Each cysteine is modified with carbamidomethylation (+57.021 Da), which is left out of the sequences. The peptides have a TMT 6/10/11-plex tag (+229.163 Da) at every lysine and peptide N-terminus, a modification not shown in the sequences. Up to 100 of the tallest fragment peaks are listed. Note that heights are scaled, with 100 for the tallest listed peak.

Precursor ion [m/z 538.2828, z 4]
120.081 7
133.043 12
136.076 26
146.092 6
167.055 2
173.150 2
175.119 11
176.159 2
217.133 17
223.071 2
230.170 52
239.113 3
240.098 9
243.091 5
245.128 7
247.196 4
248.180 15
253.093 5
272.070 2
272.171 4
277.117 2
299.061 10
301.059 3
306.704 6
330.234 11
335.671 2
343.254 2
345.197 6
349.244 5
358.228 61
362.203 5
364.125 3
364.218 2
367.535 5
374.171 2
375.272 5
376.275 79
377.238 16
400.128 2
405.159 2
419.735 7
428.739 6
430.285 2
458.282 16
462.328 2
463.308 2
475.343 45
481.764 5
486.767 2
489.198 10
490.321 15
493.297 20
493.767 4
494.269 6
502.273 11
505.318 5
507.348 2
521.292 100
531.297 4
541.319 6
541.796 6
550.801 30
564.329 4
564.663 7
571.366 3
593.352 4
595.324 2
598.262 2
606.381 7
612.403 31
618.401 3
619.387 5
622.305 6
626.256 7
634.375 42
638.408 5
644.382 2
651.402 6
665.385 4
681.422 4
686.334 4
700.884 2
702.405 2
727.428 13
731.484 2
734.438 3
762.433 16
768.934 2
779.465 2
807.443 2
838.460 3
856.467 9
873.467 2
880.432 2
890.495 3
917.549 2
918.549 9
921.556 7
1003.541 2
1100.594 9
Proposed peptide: QYLQQCPFEDHVK
Probability correct: 99%
Modifications: only the fixed ones; Molecular formula: C91[13C]8H150N22[15N]2O27S; Error: -0.5 ppm; Intensity explained: 71%; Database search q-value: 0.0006; Taxon: Homo sapiens
What each peak is: 120.081 [F immonium] | 133.043 [C(cam) immonium] | 136.076 [Y immonium] | 217.133 [PF-CO internal] | 230.170 [whole tag] | 245.128 [PF internal] | 253.093 [DH internal] | 277.117 [FE internal] | 306.704 [y3^2] | 330.234 [a1] | 358.228 [b1] | 364.218 [y4^2] | 367.535 [y7^3] | 374.171 [PFE internal] | 376.275 [y1] | 405.159 [CPF internal] | 419.735 [y5-H2O^2] | 428.739 [y5^2] | 475.343 [y2] | 489.198 [PFED internal] | 493.297 [a2] | 502.273 [y6^2] | 521.292 [b2] | 541.796 [y7-H2O^2] | 550.801 [y7^2] | 606.381 [a3] | 612.403 [y3] | 622.305 [y8-NH3^2] | 626.256 [PFEDH internal] | 634.375 [b3] | 686.334 [y9-NH3^2] | 727.428 [y4] | 734.438 [a4] | 762.433 [b4] | 838.460 [y5-H2O] | 856.467 [y5] | 873.467 [b5-NH3] | 890.495 [b5] | 1003.541 [y6] | 1100.594 [y7]

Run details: In terms of species, the sample is from Homo sapiens. Sample conditions: material: lung tissue; clinical group: never-smoker lung adenocarcinoma without EGFR or ALK alteration; extract: tryptic peptides, high-pH reversed-phase fraction, global proteome; fraction: 15. Proteins were proteolysed with trypsin. Acquisition details: instrument Q Exactive, fragmentation HCD.